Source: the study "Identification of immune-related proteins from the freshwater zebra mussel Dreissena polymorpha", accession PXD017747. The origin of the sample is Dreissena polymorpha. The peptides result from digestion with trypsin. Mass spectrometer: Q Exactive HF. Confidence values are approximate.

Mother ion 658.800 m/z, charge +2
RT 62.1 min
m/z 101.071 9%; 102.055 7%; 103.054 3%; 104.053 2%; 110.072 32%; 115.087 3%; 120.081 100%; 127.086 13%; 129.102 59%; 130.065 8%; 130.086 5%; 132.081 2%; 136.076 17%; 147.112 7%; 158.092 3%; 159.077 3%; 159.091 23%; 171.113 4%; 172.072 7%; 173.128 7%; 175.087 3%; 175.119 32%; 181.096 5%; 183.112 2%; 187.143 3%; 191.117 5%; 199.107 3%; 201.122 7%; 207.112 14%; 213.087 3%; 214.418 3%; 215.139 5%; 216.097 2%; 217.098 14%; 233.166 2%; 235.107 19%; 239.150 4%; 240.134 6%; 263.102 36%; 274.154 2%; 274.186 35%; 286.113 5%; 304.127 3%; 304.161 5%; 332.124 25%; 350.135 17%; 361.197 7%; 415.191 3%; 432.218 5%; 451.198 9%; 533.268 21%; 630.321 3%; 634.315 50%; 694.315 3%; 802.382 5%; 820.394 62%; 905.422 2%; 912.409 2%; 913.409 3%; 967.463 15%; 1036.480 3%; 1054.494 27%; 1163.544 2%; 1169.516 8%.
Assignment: FDSFWTTQER (confident)
Mods: none
Chemical formula: C60H81N15O19
Matched intensity: 59%
Backbone bonds with an ion: 9 of 9
From protein: C1q domain-containing protein (DPMN_162616, A0A9D4IUK5)
Fragment assignments: 101.071: imm. Q | 102.055: imm. E | 120.081: imm. F | 158.092: y1-NH3 | 159.091: imm. W | 175.119: y1 | 235.107: a2 | 263.102: b2 | 304.161: y2 | 332.124: b3-H2O | 350.135: b3 | 415.191: y3-NH3 | 432.218: y3 | 533.268: y4 | 634.315: y5 | 802.382: y6-H2O | 820.394: y6 | 967.463: y7 | 1036.480: y8-H2O | 1054.494: y8 | 1169.516: y9